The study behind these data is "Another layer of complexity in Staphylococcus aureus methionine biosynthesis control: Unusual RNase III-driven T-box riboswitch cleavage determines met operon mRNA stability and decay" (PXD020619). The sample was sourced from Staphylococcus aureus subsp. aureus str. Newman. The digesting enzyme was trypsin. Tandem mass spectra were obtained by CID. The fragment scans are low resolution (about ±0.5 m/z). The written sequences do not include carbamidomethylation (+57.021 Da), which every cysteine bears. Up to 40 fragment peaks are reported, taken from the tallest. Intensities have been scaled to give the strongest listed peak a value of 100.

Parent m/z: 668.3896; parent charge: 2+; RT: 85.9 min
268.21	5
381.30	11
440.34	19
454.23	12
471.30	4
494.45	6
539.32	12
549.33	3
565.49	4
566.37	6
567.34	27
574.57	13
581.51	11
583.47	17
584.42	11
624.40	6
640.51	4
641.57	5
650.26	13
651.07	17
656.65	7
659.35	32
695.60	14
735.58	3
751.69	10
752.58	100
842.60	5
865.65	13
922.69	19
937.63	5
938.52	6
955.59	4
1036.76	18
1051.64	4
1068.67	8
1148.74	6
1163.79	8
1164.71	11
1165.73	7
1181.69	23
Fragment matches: y2 268.21, y3 381.30, b5-NH3 454.23, b5 471.30, y4 494.45, b6-H2O 566.37, b6-NH3 567.34, y11-H2O++ 574.57, y5 581.51, y11++ 583.47, b6 584.42, b7-NH3 624.40, b7 641.57, prec-H2O++ 659.35, y6 695.60, y7-NH3 735.58, y7 752.58, b9 842.60, y8 865.65, y9 922.69, b10-H2O 937.63, b10-NH3 938.52, b10 955.59, y10 1036.76, b11-NH3 1051.64, b11 1068.67, y11-NH3 1148.74, b12-H2O 1163.79, b12-NH3 1164.71, b12 1181.69
Sequences that fit:
1. GIENGIGNSILIK[+8.0142]	near certain
Modified residues: a heavy SILAC label on K13
Molecular formula: C52[13C]6H102N14[15N]2O19
Calculated mass: 1334.7649 Da
Mass error: -0.2 ppm
Backbone bonds with an ion: 11 of 12
Taxon: Staphylococcus aureus
Observed mass: 1334.765 Da